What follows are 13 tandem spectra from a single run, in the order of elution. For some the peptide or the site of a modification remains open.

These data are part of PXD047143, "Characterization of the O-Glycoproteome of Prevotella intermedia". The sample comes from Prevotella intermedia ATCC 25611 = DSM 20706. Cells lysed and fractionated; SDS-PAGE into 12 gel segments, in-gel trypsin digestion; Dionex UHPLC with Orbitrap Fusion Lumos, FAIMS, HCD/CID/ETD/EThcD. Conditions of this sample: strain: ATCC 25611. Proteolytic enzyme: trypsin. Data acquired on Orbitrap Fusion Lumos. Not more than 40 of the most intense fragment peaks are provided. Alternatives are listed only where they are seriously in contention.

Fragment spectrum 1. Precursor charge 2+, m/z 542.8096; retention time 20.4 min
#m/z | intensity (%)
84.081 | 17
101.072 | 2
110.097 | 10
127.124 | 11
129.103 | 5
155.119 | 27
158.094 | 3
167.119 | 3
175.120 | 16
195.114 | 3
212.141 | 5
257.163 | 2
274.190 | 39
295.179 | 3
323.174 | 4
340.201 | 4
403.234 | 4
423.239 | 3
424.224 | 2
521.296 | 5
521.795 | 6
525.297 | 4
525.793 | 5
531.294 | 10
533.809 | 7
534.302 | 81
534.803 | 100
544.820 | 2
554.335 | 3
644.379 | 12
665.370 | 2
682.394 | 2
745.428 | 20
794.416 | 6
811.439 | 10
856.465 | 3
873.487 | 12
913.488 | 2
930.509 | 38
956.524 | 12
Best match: (+26)-KGQTLQEVR - 90%
Mass error: +0.9 ppm
Fragment matches: 534.803 (p-NH3(2+) iso1), 534.302 (p-NH3(2+)), 274.190 (y(2)), 930.509 (y(8)), 155.119 (b(1)), 745.428 (y(6)), 84.081 (immonium K-NH3), 175.120 (y(1)), 873.487 (y(7)), 644.379 (y(5)), 127.124 (a(1)), 811.439 (b(7)), 531.294 (y(4)), 533.809 (p-H2O(2+)), 794.416 (b(7)-NH3), 212.141 (b(2)), 403.234 (y(3)), 323.174 (b(3)-NH3), 340.201 (b(3)), 195.114 (b(2)-NH3), 554.335 (b(5)), 158.094 (y(1)-NH3), 856.465 (y(7)-NH3), 423.239 (b(4)-H2O), 257.163 (y(2)-NH3), 101.072 (immonium Q), 682.394 (b(6)), 913.488 (y(8)-NH3), 665.370 (b(6)-NH3), 424.224 (b(4)-NH3)

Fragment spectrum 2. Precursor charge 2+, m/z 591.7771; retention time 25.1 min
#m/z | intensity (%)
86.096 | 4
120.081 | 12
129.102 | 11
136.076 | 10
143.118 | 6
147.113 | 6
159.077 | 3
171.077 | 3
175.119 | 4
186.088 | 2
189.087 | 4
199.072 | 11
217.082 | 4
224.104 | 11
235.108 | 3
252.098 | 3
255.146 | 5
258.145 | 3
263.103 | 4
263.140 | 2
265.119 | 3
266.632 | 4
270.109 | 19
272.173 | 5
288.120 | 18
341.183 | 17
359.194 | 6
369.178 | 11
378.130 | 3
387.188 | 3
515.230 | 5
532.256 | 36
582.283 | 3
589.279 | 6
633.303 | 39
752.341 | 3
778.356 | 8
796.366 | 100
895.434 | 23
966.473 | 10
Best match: ESAVYTPM(diox)PR - 85%; alternatively none of these - 15%
Mass error: +0.8 ppm
Fragment matches: 796.366 (y(6)), 633.303 (y(5)), 532.256 (y(4)), 895.434 (y(7)), 270.109 (b(3)-H2O), 288.120 (b(3)), 369.178 (b(4)-H2O), 199.072 (b(2)-H2O), 136.076 (immonium Y), 966.473 (y(8)), 778.356 (y(6)-H2O), 359.194 (a(4)), 255.146 (y(2)-NH3), 515.230 (y(4)-NH3), 272.173 (y(2)), 175.119 (y(1)), 217.082 (b(2)), 189.087 (a(2)), 265.119 (int YT), 387.188 (b(4)), 258.145 (int SAV), 159.077 (int SA), 263.140 (int VY)

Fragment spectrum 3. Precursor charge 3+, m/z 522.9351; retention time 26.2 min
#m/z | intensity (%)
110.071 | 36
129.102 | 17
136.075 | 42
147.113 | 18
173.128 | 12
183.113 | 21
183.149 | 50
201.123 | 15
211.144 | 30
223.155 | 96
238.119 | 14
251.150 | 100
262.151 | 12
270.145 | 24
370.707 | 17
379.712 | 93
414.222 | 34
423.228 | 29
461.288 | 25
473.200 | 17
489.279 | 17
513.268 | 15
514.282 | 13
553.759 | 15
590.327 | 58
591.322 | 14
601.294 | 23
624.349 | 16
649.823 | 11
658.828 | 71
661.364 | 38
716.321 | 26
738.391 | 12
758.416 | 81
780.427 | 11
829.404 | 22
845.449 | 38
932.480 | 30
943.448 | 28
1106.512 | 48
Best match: HLPIYNLDKD(-h2o)NDK - 45%; alternatively HLPIYNLDKDND(-h2o)K - 45%
Fragment matches (top candidate): 251.150 (b(2)), 223.155 (a(2)), 658.828 (y(11)(2+)), 183.149 (int LP-CO), 1106.512 (y(9)), 136.075 (immonium Y), 110.071 (immonium H), 211.144 (int LP), 943.448 (y(8)), 716.321 (y(6)), 461.288 (b(4)), 601.294 (y(5)), 829.404 (y(7)), 147.113 (y(1)), 473.200 (y(4)), 129.102 (y(1)-H2O), 624.349 (b(5)), 553.759 (y(9)(2+)), 738.391 (b(6)), 649.823 (y(11)-H2O(2+))

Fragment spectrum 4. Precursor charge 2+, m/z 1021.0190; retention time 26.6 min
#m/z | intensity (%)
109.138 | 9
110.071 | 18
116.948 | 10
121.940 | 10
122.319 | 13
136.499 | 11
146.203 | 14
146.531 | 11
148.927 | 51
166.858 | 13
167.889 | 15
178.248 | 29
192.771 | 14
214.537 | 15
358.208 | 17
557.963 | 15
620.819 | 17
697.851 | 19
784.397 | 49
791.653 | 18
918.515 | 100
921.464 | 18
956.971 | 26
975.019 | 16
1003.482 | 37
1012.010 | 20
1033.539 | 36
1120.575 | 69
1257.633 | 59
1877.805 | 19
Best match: ASLEFVHHSN(deam)GALYRPNK - 75%; alternatively ASIEFVHHSN(deam)GALYRPNK - 15%
Fragment matches (top candidate): 918.515 (y(8)), 1120.575 (y(10)), 1257.633 (y(11)), 784.397 (b(7)), 1033.539 (y(9)), 1012.010 (p-H2O(2+)), 697.851 (y(12)(2+)), 921.464 (b(8)), 110.071 (immonium H), 358.208 (y(3))

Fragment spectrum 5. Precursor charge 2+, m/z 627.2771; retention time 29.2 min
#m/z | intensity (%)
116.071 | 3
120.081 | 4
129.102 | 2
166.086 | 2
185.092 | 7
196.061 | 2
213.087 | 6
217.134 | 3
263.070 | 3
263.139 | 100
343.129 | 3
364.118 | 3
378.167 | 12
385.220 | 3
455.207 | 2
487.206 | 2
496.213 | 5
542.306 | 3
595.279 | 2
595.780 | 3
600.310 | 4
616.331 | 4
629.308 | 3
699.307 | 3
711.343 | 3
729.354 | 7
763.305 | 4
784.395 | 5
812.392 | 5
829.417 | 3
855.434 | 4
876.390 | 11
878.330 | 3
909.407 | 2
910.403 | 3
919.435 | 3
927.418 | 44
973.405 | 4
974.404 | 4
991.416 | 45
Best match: IDRNETM(ox)DPF - 99%
Mass error: +0.2 ppm
Fragment matches: 263.139 (y(2)), 991.416 (b(8)), 927.418 (b(8)-CH4SO), 378.167 (y(3)), 876.390 (b(7)), 729.354 (b(6)), 185.092 (int DP-CO), 213.087 (int DP), 812.392 (b(7)-CH4SO), 496.213 (b(8)(2+)), 974.404 (b(8)-H2O iso1), 120.081 (immonium F), 973.405 (b(8)-H2O), 263.070 (int M(ox)D), 385.220 (b(3)), 595.780 (p-CH4SO(2+) iso1), 711.343 (b(6)-H2O), 364.118 (int TM(ox)D), 166.086 (y(1)), 595.279 (p-CH4SO(2+)), 487.206 (b(8)-H2O(2+))

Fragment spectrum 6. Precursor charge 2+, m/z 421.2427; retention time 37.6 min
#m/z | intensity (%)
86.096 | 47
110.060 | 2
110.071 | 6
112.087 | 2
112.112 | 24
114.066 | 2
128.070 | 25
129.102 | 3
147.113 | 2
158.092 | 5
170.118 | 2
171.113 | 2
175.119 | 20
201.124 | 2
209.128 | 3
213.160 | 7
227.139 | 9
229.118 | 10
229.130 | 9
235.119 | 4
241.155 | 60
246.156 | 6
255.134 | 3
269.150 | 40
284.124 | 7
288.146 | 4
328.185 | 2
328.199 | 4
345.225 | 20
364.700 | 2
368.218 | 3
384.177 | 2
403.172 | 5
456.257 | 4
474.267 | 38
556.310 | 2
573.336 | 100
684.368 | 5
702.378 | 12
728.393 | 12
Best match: (+26)-IEVEVAR - 85%; alternatively none of these - 15%
Mass error: +0.4 ppm
Fragment matches: 573.336 (y(5)), 241.155 (a(2)), 86.096 (immonium L/I), 269.150 (b(2)), 474.267 (y(4)), 112.112 (a(1)), 175.119 (y(1)), 345.225 (y(3)), 702.378 (y(6)), 229.118 (int EV), 229.130 (y(2)-NH3), 246.156 (y(2)), 684.368 (y(6)-H2O), 158.092 (y(1)-NH3), 328.199 (y(3)-NH3), 456.257 (y(4)-H2O), 368.218 (b(3)), 201.124 (int EV-CO), 112.087 (immonium R-NH3), 328.185 (int VEV), 171.113 (int VA), 556.310 (y(5)-NH3)

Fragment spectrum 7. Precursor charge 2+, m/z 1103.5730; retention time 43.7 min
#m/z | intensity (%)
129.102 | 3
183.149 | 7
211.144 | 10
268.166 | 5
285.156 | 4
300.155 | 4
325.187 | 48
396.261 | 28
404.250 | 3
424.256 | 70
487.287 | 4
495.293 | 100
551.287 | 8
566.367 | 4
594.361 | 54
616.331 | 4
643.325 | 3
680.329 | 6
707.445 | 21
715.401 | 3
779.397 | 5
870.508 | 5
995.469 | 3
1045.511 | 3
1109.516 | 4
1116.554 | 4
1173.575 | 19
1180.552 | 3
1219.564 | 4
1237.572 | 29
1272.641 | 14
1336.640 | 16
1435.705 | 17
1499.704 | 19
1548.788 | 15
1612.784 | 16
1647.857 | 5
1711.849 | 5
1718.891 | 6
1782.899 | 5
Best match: (+26)-LAGGVAVLYVGANSEVEM(ox)KEK - 90%
Mass error: -1.7 ppm
Fragment matches: 495.293 (b(6)), 424.256 (b(5)), 594.361 (b(7)), 325.187 (b(4)), 1237.572 (y(11)), 396.261 (a(5)), 707.445 (b(8)), 1499.704 (y(13)), 1173.575 (y(11)-CH4SO), 1435.705 (y(13)-CH4SO), 1612.784 (y(14)), 1336.640 (y(12)), 1548.788 (y(14)-CH4SO), 1272.641 (y(12)-CH4SO), 211.144 (b(2)), 551.287 (y(4)), 183.149 (a(2)), 1718.891 (y(16)-CH4SO), 680.329 (y(5)), 1782.899 (y(16)), 1647.857 (y(15)-CH4SO), 870.508 (b(9)), 779.397 (y(6)), 1711.849 (y(15)), 268.166 (b(3)), 566.367 (a(7)), 1116.554 (y(10)-CH4SO), 1219.564 (y(11)-H2O), 616.331 (y(5)-CH4SO), 1109.516 (y(9)), 285.156 (int AGGV), 487.287 (y(4)-CH4SO), 1180.552 (y(10)), 715.401 (y(6)-CH4SO), 995.469 (y(8)), 1045.511 (y(9)-CH4SO), 404.250 (y(3)), 129.102 (y(1)-H2O)

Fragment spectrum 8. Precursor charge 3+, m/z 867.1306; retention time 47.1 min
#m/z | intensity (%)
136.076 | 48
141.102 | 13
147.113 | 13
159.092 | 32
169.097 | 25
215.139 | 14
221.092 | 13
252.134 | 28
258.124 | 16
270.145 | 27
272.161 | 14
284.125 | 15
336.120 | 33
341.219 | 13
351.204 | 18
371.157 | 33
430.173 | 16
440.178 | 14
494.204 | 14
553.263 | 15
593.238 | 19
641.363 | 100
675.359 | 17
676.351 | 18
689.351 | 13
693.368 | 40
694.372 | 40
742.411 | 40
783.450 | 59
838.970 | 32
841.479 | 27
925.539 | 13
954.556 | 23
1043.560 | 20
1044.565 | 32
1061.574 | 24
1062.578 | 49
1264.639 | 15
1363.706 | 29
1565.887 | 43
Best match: YGDWAVTIQPLTDK(cam)LVTPPASAAK - 35%; alternatively none of these - 65%
Fragment matches: 641.363 (y(7)), 783.450 (y(15)(2+)), 136.076 (immonium Y), 1565.887 (y(15)), 742.411 (y(8)), 336.120 (b(3)), 838.970 (y(16)-NH3(2+)), 159.092 (immonium W), 841.479 (y(9)), 169.097 (int PA), 954.556 (y(10)), 593.238 (b(5)), 258.124 (int WA), 430.173 (int GDWA), 272.161 (y(3)-NH3), 215.139 (int TI), 221.092 (b(2)), 141.102 (int PA-CO), 147.113 (y(1))

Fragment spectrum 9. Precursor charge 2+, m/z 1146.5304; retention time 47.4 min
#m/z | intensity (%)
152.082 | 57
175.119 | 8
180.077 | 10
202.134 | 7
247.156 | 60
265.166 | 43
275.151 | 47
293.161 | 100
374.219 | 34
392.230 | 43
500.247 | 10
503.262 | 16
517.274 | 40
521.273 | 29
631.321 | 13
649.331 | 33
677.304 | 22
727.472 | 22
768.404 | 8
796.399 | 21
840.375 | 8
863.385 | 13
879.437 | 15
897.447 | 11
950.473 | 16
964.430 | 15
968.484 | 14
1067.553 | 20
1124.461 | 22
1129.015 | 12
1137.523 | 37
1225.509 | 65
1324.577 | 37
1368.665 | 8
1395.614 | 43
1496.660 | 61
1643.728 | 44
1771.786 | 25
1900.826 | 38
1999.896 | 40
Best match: (ac)-HLVEQFTAVTC(cam)TWC(cam)PTGSR - 90%
Mass error: -0.0 ppm
Fragment matches: 293.161 (b(2)), 1225.509 (y(10)), 1496.660 (y(13)), 152.082 (a(1)), 275.151 (b(2)-H2O), 1643.728 (y(14)), 265.166 (a(2)), 392.230 (b(3)), 1395.614 (y(12)), 1999.896 (y(17)), 517.274 (y(5)), 1900.826 (y(16)), 1324.577 (y(11)), 1137.523 (p-H2O(2+)), 374.219 (b(3)-H2O), 649.331 (b(5)), 521.273 (b(4)), 1771.786 (y(15)), 1124.461 (y(9)), 677.304 (y(6)), 796.399 (b(6)), 1067.553 (b(9)), 950.473 (b(8)-H2O), 503.262 (b(4)-H2O), 879.437 (b(7)-H2O), 964.430 (y(8)), 968.484 (b(8)), 631.321 (b(5)-H2O), 863.385 (y(7)), 897.447 (b(7)), 180.077 (b(1)), 500.247 (y(5)-NH3), 768.404 (a(6)), 175.119 (y(1))

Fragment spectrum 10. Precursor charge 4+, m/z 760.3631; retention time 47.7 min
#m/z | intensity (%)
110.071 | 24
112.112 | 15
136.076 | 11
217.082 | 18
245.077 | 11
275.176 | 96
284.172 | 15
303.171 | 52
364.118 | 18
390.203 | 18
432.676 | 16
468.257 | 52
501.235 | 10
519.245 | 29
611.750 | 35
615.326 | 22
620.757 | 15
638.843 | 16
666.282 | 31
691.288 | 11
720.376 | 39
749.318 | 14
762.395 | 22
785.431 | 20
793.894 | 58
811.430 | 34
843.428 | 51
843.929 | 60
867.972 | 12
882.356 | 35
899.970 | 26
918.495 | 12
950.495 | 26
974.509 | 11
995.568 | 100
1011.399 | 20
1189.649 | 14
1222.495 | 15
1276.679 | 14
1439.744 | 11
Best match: (ac)-YLSEMTDEQTLVM(ox)YSGHPLGLFPSHK - 90%
Mass error: +1.0 ppm
Fragment matches: 995.568 (y(9)), 843.929 (y(15)(2+) iso1), 793.894 (y(14)(2+)), 468.257 (y(4)), 843.428 (y(15)(2+)), 720.376 (y(13)(2+)), 882.356 (b(7)), 811.430 (y(15)-CH4SO(2+)), 666.282 (b(5)), 950.495 (y(17)(2+)), 899.970 (y(16)(2+)), 110.071 (immonium H), 615.326 (y(5)), 1011.399 (b(8)), 785.431 (y(7)), 217.082 (int SE), 638.843 (y(12)(2+)), 1222.495 (b(10)-H2O), 284.172 (y(2)), 1189.649 (y(11)), 749.318 (b(6)-H2O), 1276.679 (y(12)), 918.495 (y(17)-CH4SO(2+)), 867.972 (y(16)-CH4SO(2+)), 1439.744 (y(13)), 136.076 (immonium Y), 245.077 (int DE)

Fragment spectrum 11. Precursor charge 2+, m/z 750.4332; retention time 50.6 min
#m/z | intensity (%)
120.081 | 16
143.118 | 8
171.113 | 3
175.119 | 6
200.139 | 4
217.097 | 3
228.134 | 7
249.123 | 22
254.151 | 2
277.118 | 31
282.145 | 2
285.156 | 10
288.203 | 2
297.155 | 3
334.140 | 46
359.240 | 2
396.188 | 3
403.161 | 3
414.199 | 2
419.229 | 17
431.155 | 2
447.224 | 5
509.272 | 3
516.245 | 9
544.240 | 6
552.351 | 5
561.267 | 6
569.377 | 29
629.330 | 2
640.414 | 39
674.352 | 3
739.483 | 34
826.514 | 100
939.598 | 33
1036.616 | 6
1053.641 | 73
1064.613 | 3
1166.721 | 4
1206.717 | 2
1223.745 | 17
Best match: FEGINLSVAPLALR - 99%
Mass error: +0.7 ppm
Fragment matches: 826.514 (y(8)), 1053.641 (y(10)), 334.140 (b(3)), 640.414 (y(6)), 739.483 (y(7)), 939.598 (y(9)), 277.118 (b(2)), 569.377 (y(5)), 249.123 (a(2)), 1223.745 (y(12)), 419.229 (a(4)), 120.081 (immonium F), 285.156 (int GIN), 143.118 (int GI-CO), 228.134 (int IN), 544.240 (b(5)-NH3), 1036.616 (y(10)-NH3), 175.119 (y(1)), 561.267 (b(5)), 552.351 (y(5)-NH3), 447.224 (b(4)), 1166.721 (y(11)), 200.139 (int IN-CO), 171.113 (int GI), 674.352 (b(6)), 1206.717 (y(12)-NH3), 359.240 (y(3)), 414.199 (int EGIN), 288.203 (y(2))

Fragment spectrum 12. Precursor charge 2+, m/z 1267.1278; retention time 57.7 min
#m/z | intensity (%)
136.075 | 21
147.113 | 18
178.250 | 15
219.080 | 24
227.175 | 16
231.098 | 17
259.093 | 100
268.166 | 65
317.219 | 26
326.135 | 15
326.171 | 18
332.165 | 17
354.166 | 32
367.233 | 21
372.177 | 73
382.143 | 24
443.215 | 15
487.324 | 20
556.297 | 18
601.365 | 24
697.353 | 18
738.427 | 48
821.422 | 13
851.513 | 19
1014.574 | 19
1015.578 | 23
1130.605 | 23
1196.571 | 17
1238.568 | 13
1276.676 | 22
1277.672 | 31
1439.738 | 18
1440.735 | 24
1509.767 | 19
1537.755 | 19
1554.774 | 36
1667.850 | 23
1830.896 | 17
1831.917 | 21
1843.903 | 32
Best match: EEIIAM(ox)YLN(deam)YFDYLHNAVGIK - 70%; alternatively EEIIAM(ox)YLNYFDYLHNAVGIK via the M+1 peak - 20%
Fragment matches (top candidate): 259.093 (b(2)), 372.177 (b(3)), 738.427 (y(7)), 1554.774 (y(13)), 354.166 (b(3)-H2O), 1277.672 (y(11) iso1), 317.219 (y(3)), 382.143 (int AM(ox)Y), 601.365 (y(6)), 219.080 (int AM(ox)), 1440.735 (y(12) iso1), 1667.850 (y(14)), 1015.578 (y(9) iso1), 1276.676 (y(11)), 136.075 (immonium Y), 487.324 (y(5)), 851.513 (y(8)), 1537.755 (y(13)-NH3), 1014.574 (y(9)), 556.297 (b(5)), 147.113 (y(1)), 1439.738 (y(12)), 231.098 (a(2)), 1830.896 (y(15)), 332.165 (int IAM(ox)), 227.175 (int II)

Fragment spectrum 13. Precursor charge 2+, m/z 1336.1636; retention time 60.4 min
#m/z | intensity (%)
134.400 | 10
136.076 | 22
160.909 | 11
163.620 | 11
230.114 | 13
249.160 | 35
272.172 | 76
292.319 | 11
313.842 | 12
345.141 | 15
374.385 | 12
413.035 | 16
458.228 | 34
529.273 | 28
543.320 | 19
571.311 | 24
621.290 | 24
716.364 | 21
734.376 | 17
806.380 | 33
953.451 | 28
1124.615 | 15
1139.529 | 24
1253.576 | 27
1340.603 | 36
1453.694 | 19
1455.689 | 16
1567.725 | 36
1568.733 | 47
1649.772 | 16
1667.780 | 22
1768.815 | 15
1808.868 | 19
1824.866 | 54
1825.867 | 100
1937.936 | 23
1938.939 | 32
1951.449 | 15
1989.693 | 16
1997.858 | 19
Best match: YIN(deam)TQLLGTVNLSNWFGGYAGEPR - 65%; alternatively YINTQ(deam)LLGTVNLSNWFGGYAGEPR - 25%
Fragment matches (top candidate): 1825.867 (y(17) iso1), 272.172 (y(2)), 1824.866 (y(17)), 1568.733 (y(14) iso1), 1340.603 (y(12)), 1567.725 (y(14)), 249.160 (a(2)), 458.228 (int IN(deam)TQ), 806.380 (y(8)), 1938.939 (y(18) iso1), 529.273 (y(5)), 953.451 (y(9)), 1253.576 (y(11)), 1139.529 (y(10)), 621.290 (b(5)), 1937.936 (y(18)), 136.076 (immonium Y), 716.364 (b(6)-H2O), 1453.694 (y(13)), 734.376 (b(6)), 1649.772 (y(15)-NH3), 345.141 (int N(deam)TQ), 230.114 (int TQ)